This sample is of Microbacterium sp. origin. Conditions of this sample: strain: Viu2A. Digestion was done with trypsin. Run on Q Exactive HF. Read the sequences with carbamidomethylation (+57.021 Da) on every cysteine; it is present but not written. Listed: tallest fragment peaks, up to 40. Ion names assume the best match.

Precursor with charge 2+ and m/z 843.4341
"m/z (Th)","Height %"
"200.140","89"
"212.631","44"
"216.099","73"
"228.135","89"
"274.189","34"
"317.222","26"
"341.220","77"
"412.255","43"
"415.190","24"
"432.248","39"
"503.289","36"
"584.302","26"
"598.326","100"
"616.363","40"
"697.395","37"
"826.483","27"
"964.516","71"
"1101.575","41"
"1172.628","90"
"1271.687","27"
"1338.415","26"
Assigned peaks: y8 (964.52), y9 (1101.58), y10 (1172.63), y11 (1271.69), b2 (216.10), b4 (415.19)
Proposed sequence: NTAQVAHLESFLAER, 0.90
PTMs: none
Elemental formula: C73H116N22O24
Monoisotopic mass: 1684.8533 Da
Precursor mass error: +0.2 ppm
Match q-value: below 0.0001
Neutral mass: 1684.854 Da